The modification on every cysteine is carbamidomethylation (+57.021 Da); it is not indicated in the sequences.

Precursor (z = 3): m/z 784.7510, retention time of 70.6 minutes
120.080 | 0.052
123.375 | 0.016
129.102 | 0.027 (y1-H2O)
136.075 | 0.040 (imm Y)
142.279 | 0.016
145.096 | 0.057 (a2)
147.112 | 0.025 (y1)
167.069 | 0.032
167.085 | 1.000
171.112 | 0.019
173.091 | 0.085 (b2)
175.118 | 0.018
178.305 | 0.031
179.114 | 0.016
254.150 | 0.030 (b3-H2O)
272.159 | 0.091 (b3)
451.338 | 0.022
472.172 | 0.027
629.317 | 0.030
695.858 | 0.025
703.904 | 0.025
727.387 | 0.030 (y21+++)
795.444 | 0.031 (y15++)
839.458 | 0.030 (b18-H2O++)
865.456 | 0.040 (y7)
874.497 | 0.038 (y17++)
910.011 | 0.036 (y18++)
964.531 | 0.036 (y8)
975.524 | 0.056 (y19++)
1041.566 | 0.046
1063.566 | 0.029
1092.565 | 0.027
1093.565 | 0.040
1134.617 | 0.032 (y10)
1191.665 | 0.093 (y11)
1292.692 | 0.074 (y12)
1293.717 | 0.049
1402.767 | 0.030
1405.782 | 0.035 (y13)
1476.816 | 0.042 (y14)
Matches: {"TAVMMAASLALTGAVVAHAYYLK": 0.99}
Molecular formula: C107H174N26O29S2
Calculated monoisotopic mass: 2351.2381 Da
Bond coverage: 14 of 22
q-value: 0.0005
Source protein: E3 ubiquitin-protein ligase synoviolin (SYVN1, Q86TM6)
Residues: 4-26
Measured neutral mass: 2351.231 Da
Residues whose order the peaks leave open: T1-A2, A7-S8, A14-V15, A17-L22

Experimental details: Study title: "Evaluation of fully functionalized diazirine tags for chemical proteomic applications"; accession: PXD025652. organism=Homo sapiens. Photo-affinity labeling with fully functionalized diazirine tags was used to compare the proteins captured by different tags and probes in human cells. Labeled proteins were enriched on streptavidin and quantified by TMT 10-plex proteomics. Proteins were proteolysed with trypsin. Fragmentation was carried out by HCD, with Orbitrap Fusion Lumos as the instrument.